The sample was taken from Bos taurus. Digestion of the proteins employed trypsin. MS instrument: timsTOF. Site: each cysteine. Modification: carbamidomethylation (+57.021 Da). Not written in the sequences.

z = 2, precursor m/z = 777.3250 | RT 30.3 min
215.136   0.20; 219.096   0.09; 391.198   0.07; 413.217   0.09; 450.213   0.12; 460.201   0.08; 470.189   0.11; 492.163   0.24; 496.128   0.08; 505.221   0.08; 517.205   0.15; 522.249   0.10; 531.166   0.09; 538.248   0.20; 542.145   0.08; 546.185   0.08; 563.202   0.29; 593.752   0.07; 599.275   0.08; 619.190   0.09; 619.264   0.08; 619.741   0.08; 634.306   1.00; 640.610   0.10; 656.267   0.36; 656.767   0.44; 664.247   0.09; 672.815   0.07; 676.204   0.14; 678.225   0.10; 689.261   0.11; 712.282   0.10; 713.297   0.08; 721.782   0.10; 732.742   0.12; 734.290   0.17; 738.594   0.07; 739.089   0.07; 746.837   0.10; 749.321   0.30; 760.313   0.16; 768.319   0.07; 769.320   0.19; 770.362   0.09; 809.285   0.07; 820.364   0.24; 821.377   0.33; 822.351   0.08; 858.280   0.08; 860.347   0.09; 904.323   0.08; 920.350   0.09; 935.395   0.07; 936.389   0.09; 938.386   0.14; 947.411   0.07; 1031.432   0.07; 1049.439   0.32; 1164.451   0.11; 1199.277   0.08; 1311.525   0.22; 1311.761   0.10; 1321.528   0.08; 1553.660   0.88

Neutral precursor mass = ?
1552.635 Da, which is the difference m/z − 1.00728 multiplied by 2.

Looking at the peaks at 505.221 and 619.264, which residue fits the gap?
Delta = 114.043; match: asparagine (N) (residue mass 114.043).

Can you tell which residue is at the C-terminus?
Lysine, K.

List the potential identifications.
1) IEFDNDADPSSESK, probability 99%

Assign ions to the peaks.
a2 (215.136), y4 (450.213), int. FDND (492.163), b4 (505.221), b5 (619.264), y6 (634.306), y12++ (656.267), y12++ M+1 (656.767), y13-NH3++ (712.282), b6 (734.290), y7 (749.321), prec-H2O++ (768.319), y8 (820.364), b8 (920.350), y9 (935.395), y10-H2O (1031.432), y10 (1049.439), y11 (1164.451), y12 (1311.525)

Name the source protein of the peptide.
Integrin alpha-6 (ITGA6, E1BFQ6), residues 97 to 110.

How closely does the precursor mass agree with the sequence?
The error is -11.2 ppm relative to the theoretical m/z of 777.3337.